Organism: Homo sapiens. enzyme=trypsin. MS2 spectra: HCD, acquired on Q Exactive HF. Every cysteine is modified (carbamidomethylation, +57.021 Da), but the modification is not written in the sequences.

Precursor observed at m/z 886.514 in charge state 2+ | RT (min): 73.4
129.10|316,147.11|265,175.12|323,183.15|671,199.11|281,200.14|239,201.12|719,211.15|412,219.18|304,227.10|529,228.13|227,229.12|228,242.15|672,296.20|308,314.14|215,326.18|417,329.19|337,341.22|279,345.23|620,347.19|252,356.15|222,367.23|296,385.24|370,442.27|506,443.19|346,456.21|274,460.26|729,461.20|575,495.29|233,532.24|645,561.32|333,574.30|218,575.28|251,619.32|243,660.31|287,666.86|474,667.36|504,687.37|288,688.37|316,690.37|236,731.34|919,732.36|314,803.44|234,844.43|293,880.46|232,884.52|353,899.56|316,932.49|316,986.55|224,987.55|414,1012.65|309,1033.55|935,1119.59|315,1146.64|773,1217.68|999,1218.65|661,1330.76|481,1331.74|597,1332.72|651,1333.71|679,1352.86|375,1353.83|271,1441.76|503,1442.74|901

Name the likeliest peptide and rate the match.
1) LSLQLALTELETLAEK (confident)

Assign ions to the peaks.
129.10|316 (y1-H2O),147.11|265 (y1),175.12|323 (n/a),183.15|671 (n/a),199.11|281 (n/a),200.14|239 (n/a),201.12|719 (b2),211.15|412 (n/a),219.18|304 (n/a),227.10|529 (n/a),228.13|227 (n/a),229.12|228 (n/a),242.15|672 (n/a),296.20|308 (b3-H2O),314.14|215 (n/a),326.18|417 (n/a),329.19|337 (y3-H2O),341.22|279 (n/a),345.23|620 (n/a),347.19|252 (y3),356.15|222 (n/a),367.23|296 (n/a),385.24|370 (n/a),442.27|506 (b4),443.19|346 (n/a),456.21|274 (n/a),460.26|729 (n/a),461.20|575 (n/a),495.29|233 (n/a),532.24|645 (n/a),561.32|333 (y5),574.30|218 (n/a),575.28|251 (n/a),619.32|243 (n/a),660.31|287 (n/a),666.86|474 (n/a),667.36|504 (n/a),687.37|288 (n/a),688.37|316 (n/a),690.37|236 (y6),731.34|919 (n/a),732.36|314 (n/a),803.44|234 (y7),844.43|293 (n/a),880.46|232 (n/a),884.52|353 (n/a),899.56|316 (n/a),932.49|316 (y8),986.55|224 (n/a),987.55|414 (n/a),1012.65|309 (n/a),1033.55|935 (y9),1119.59|315 (n/a),1146.64|773 (y10),1217.68|999 (y11),1218.65|661 (n/a),1330.76|481 (y12),1331.74|597 (n/a),1332.72|651 (n/a),1333.71|679 (n/a),1352.86|375 (n/a),1353.83|271 (n/a),1441.76|503 (y13-NH3),1442.74|901 (n/a)